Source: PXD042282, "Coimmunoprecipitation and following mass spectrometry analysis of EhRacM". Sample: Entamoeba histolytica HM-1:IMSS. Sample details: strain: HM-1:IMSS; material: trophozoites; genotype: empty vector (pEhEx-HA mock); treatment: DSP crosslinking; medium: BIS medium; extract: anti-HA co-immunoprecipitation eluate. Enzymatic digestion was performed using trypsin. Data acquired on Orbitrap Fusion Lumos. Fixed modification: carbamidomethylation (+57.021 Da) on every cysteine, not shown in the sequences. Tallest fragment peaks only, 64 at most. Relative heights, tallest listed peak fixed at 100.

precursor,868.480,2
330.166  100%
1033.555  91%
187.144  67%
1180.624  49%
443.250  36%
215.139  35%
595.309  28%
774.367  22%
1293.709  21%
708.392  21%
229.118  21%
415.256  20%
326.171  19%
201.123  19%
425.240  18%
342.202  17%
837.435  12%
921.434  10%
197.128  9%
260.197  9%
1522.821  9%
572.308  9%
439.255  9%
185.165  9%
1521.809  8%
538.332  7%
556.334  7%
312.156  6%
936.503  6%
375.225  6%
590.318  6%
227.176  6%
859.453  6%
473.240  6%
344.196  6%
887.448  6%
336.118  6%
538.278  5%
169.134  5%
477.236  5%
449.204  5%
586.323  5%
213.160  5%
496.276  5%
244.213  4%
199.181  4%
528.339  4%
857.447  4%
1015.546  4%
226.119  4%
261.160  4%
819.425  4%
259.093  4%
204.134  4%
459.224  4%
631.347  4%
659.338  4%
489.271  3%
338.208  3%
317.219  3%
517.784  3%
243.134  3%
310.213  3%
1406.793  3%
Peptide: TIDILFPVEIGYDIK
Match confidence: almost certain
Chemical formula: C83H130N16O24
Intensity explained: 84%
Cleavages seen: 11 of 14
Organism: Entamoeba histolytica
Neutral mass: 1734.945 Da
Residues whose order the peaks leave open: T1-I2, G11-Y12, I14-K15
Fragment assignments: a2 (187.144), b2-H2O (197.128), internal-IL-CO (199.181), internal-ID-CO (201.123), b2 (215.139), internal-IL (227.176), internal-ID (229.118), internal-EI (243.134), y2 (260.197), internal-LF (261.160), b3-H2O (312.156), internal-PVE (326.171), b3 (330.166), internal-GYD (336.118), internal-IDI (342.202), internal-FPV (344.196), y3 (375.225), a4 (415.256), b4-H2O (425.240), internal-PVEI (439.255), b4 (443.250), internal-IGYD (449.204), internal-FPVE (473.240), internal-DILF (489.271), internal-PVEIG (496.276), a5 (528.339), b5 (556.334), y5 (595.309), internal-PVEIGY (659.338), y6 (708.392), y7-H2O (819.425), y7 (837.435), y8 (936.503), y9-H2O (1015.546), y9 (1033.555), y10 (1180.624), y11 (1293.709), y12 (1406.793), y13 (1521.809), y13 isotope (1522.821)